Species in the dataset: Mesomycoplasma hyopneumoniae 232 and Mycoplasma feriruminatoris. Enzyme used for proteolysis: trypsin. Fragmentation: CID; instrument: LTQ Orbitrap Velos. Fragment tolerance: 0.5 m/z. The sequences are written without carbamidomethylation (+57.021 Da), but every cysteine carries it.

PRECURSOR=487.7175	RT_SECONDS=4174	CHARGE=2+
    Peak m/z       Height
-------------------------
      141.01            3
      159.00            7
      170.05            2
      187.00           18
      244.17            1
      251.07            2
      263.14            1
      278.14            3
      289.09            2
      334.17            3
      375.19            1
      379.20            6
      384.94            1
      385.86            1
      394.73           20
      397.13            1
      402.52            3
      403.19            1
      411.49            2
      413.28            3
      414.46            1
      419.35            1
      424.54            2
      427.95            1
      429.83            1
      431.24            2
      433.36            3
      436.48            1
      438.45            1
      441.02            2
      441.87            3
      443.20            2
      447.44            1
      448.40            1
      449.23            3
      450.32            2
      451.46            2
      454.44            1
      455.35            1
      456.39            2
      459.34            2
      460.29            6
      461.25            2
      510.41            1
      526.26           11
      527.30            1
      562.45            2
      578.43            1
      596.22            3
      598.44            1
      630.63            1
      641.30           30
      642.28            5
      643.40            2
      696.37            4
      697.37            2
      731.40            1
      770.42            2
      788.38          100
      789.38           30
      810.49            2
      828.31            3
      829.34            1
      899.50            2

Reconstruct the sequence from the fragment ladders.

The precursor, m/z 487.7175 with charge state 2+, has neutral mass 973.420 Da.

The y-ion series, read from the C-terminus, with a start of 19.018 (water plus a proton):
y2 278.14: +259.12 = a gap that may be C(+57.02) + V, or K/Q + M (this step gives no order)
y3 379.20: +101.06 = T
y4 526.26: +147.06 = F
y5 641.30: +115.04 = D
y6 788.38: +147.08 = F
From the final y ion to the whole peptide (MH+): 186.05 = a gap that may be W, or A + D, or E + G, or S + V (this step gives no order)

b ions, from the N-terminus, starting at a proton (1.007):
b(n) 187.00: +185.99 = a gap that may be W, or A + D, or E + G, or S + V (this step gives no order)
b(n) 334.17: +147.17 = F
b(n) 449.23: +115.06 = D
b(n) 596.22: +146.99 = F
b(n) 828.31: +232.09 = a gap that may be M + T (this step gives no order)
Between the last b ion and the whole peptide (MH+ - H2O): 128.11 = K/Q

Across the two ladders, b 828.31 to the complement of y 278.14: 131.01 = M

So far the sequence reads {185.99}FDFTM(K/Q), with masses in place of the unread parts.

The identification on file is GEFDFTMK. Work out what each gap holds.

- GE: calculated 186.064, observed 185.99
Its calculated mass is 973.422 Da, and the precursor gives 973.420.

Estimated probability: 0.99
Peak labels:
| m/z | ion |
|---|---|
| 278.14 | y2 |
| 379.20 | y3 |
| 526.26 | y4 |
| 641.30 | y5 |
| 788.38 | y6 |
| 394.73 | y6++ |
| 459.34 | y7++ |
| 187.00 | b2 |
| 334.17 | b3 |
| 449.23 | b4 |
| 596.22 | b5 |
| 828.31 | b7 |
| 159.00 | a2 |
| 527.30 | y4 13C |
| 642.28 | y5 13C |
| 789.38 | y6 13C |
| 829.34 | b7 13C |